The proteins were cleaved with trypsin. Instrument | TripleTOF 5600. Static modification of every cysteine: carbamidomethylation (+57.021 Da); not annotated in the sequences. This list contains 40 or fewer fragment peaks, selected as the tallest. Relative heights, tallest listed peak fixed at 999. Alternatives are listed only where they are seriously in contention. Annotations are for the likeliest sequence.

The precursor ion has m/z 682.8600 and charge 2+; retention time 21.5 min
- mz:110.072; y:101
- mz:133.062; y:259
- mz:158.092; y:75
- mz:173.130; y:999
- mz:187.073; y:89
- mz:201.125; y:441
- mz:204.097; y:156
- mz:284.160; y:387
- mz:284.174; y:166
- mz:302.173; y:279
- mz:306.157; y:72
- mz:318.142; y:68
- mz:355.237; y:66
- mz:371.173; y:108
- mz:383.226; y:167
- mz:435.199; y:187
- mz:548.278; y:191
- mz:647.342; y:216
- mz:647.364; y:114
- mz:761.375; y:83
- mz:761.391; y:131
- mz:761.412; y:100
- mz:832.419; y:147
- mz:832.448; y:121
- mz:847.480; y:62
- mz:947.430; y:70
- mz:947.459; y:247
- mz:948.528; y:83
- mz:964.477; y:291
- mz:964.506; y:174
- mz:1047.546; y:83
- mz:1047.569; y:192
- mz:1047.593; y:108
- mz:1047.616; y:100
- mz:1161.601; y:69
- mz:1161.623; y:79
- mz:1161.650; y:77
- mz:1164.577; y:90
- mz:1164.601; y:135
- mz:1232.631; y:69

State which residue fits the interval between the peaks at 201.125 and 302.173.
A residue mass of 101.048, that of threonine (T), matches the observed gap of 101.048.

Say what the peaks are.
[(133.062, "y1"), (204.097, "y2"), (318.142, "y3"), (964.477, "y9"), (1164.601, "y11"), (201.125, "b2"), (302.173, "b3"), (948.528, "b9"), (1047.593, "b10"), (1161.623, "b11"), (187.073, "y2-NH3"), (947.459, "y9-NH3"), (284.160, "b3-H2O"), (383.226, "b4-H2O"), (173.130, "a2"), (306.157, "internal PAH"), (435.199, "internal PAHE"), (110.072, "imm H")]

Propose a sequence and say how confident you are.
1. TVTVPAHELVNAN [99%]

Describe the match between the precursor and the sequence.
Theoretical m/z = 682.8621, thus error = -3.0 ppm.